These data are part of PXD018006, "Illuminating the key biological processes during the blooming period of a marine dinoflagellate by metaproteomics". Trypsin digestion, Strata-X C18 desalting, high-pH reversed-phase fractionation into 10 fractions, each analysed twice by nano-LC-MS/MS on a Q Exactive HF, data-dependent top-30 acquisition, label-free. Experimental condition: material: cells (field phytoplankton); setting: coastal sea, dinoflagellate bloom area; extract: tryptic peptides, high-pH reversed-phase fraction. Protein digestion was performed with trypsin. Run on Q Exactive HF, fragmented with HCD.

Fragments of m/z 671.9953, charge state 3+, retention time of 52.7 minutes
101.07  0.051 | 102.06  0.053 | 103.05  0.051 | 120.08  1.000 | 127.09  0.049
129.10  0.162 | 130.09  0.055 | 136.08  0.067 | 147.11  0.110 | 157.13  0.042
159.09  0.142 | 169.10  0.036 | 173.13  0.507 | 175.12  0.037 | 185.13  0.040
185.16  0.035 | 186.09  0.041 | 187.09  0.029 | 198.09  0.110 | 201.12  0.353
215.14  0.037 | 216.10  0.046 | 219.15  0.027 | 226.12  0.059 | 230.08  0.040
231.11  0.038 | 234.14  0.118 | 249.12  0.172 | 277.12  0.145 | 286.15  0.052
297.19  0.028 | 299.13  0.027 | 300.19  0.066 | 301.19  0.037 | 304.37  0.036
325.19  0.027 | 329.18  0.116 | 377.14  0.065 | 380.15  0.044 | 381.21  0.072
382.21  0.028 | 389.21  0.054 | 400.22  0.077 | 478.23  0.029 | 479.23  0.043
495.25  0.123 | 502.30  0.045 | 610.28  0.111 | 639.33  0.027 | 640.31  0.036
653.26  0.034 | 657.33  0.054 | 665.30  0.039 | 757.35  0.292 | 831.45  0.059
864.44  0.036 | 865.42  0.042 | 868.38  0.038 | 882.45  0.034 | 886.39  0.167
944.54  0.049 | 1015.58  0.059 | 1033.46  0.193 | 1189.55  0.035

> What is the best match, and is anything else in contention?
TVVWNGPAGVFEFDNFSK
P(correct): 99%
Not ruled out: none found

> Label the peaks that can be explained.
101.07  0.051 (none) | 102.06  0.053 (immonium E) | 103.05  0.051 (none) | 120.08  1.000 (immonium F) | 127.09  0.049 (none)
129.10  0.162 (y1-H2O) | 130.09  0.055 (y1-NH3) | 136.08  0.067 (none) | 147.11  0.110 (y1) | 157.13  0.042 (none)
159.09  0.142 (immonium W) | 169.10  0.036 (internal PA) | 173.13  0.507 (a2) | 175.12  0.037 (none) | 185.13  0.040 (none)
185.16  0.035 (none) | 186.09  0.041 (none) | 187.09  0.029 (none) | 198.09  0.110 (none) | 201.12  0.353 (b2)
215.14  0.037 (none) | 216.10  0.046 (none) | 219.15  0.027 (none) | 226.12  0.059 (internal GPA) | 230.08  0.040 (internal DN)
231.11  0.038 (none) | 234.14  0.118 (y2) | 249.12  0.172 (internal FE-CO) | 277.12  0.145 (internal FE) | 286.15  0.052 (internal VW)
297.19  0.028 (none) | 299.13  0.027 (none) | 300.19  0.066 (b3) | 301.19  0.037 (none) | 304.37  0.036 (none)
325.19  0.027 (internal PAGV) | 329.18  0.116 (none) | 377.14  0.065 (internal FDN) | 380.15  0.044 (none) | 381.21  0.072 (y3)
382.21  0.028 (none) | 389.21  0.054 (none) | 400.22  0.077 (none) | 478.23  0.029 (y4-NH3) | 479.23  0.043 (none)
495.25  0.123 (y4) | 502.30  0.045 (none) | 610.28  0.111 (y5) | 639.33  0.027 (b6-H2O) | 640.31  0.036 (b6-NH3)
653.26  0.034 (none) | 657.33  0.054 (b6) | 665.30  0.039 (none) | 757.35  0.292 (y6) | 831.45  0.059 (none)
864.44  0.036 (b9-H2O) | 865.42  0.042 (b9-NH3) | 868.38  0.038 (y7-H2O) | 882.45  0.034 (b9) | 886.39  0.167 (y7)
944.54  0.049 (none) | 1015.58  0.059 (none) | 1033.46  0.193 (y8) | 1189.55  0.035 (y10)

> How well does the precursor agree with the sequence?
The calculated value is m/z 671.9950, and the resulting error is +0.4 ppm.

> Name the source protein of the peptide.
Phosphoglycerate kinase (PCOR1329_LOCUS20722, A0ABN9RH77, Prorocentrum cordatum), residues 337 to 354.